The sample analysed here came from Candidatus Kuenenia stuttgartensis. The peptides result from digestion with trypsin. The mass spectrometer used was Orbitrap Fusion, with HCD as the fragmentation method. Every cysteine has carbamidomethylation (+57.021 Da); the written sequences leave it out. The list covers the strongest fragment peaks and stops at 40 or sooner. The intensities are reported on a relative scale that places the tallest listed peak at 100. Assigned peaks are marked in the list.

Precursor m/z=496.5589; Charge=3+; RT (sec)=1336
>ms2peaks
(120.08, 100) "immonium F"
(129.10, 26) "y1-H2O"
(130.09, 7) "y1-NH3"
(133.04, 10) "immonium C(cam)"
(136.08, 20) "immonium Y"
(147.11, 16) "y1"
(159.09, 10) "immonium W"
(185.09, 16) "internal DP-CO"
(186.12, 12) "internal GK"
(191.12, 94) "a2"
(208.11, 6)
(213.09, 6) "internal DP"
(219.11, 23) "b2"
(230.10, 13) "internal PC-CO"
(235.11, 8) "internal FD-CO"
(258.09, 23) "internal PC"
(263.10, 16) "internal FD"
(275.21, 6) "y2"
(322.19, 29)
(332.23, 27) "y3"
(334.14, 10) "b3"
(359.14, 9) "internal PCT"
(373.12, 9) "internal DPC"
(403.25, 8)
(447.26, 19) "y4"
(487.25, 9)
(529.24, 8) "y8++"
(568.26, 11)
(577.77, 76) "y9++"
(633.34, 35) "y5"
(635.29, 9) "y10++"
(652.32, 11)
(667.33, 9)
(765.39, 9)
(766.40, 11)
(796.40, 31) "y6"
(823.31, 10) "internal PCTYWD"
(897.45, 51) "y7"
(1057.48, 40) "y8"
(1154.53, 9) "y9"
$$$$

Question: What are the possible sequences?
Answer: {"AFDPCTYWDGKK": "99%"}

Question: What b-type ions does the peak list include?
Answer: b2 and b3.

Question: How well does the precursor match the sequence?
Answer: m/z (calc) = 496.5590; error = -0.2 ppm.

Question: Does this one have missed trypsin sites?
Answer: 1 altogether: after K11.

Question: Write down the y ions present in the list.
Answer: y1, y2, y3, y4, y5, y6, y7, y8, y9 and y10.